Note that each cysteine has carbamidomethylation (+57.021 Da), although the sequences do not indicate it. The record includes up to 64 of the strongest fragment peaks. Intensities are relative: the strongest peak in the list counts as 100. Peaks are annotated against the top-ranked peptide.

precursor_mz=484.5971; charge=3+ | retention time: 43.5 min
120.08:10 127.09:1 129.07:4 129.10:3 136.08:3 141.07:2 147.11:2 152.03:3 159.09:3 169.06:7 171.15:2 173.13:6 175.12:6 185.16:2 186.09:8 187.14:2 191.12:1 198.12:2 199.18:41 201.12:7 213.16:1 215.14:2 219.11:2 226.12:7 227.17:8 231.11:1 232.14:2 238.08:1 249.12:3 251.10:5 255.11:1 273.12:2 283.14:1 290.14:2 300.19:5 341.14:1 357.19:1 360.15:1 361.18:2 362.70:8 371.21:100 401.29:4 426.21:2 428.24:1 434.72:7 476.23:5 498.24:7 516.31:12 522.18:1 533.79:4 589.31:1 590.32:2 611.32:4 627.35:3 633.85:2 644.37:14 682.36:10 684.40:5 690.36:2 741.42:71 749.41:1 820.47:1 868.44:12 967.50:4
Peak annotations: {"y1": 175.12, "y2": 232.14, "y3": 361.18, "y4": 498.24, "y5": 611.32, "y6": 682.36, "y7": 868.44, "y7++": 434.72, "y8": 967.50, "y9++": 533.79, "y11++": 633.85, "b2": 186.09, "b3": 273.12, "y7-NH3++": 426.21, "b2-NH3": 169.06, "b3-H2O": 255.11, "imm W": 159.09}
Sequences that fit:
1. GQSLVVWAIHEGR, 99%
Elemental formula: C65H102N20O18
Theoretical neutral mass: 1450.7681 Da
Mass error: +0.9 ppm
Intensity explained: 18%
Backbone bonds with an ion: 11 of 12
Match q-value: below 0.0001

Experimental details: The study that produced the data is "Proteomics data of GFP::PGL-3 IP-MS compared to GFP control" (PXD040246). Organism: Caenorhabditis elegans. Sample details: material: embryos; treatment: heat stress (26 °C); extract: GFP-Trap immunoprecipitation. The proteins underwent trypsin digestion. Instrument and fragmentation method: Orbitrap Exploris 480, HCD.